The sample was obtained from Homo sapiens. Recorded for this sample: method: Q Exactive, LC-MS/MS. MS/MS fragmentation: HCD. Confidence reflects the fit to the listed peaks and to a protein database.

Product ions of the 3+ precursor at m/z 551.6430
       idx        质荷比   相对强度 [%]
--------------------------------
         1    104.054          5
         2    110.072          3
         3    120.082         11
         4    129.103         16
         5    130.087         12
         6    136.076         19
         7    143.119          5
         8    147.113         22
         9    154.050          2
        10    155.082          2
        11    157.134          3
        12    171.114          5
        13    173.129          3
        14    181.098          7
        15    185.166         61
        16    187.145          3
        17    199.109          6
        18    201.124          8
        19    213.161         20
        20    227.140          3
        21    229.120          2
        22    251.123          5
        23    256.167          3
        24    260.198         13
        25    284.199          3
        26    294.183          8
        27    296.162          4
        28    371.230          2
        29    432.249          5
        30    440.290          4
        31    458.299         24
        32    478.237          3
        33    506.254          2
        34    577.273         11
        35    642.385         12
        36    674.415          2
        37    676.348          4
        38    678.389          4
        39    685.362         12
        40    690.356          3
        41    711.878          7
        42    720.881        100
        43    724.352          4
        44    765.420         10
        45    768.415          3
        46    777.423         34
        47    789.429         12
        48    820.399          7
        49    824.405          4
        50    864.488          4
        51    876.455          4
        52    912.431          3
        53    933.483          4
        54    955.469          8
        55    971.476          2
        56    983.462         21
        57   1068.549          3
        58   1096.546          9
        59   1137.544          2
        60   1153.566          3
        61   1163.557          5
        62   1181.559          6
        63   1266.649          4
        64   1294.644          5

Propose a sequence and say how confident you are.
VLASRFDVSGYPTIK
Estimated confidence: confident, 99%
Next best: none close

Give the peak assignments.
ion	m/z
y1	147.113
y2	260.198
y4	458.299
y6	678.389
y7	765.420
y8	864.488
y12^2	685.362
y13^2	720.881
y14^2	777.423
b2	213.161
b3	284.199
b4	371.230
b7	789.429
y1-H2O	129.103
y1-NH3	130.087
y4-H2O	440.290
y13-H2O^2	711.878
y14-H2O^2	768.415
a2	185.166
internal-PT-CO	171.114
internal-PT-H2O	181.098
internal-PT	199.109
imm F	120.082
imm Y	136.076

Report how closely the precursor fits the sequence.
The theoretical value, m/z 551.6384, yields a relative error of +8.3 ppm.

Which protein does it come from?
Protein disulfide-isomerase A4 (PDIA4, P13667), residues 127 to 141.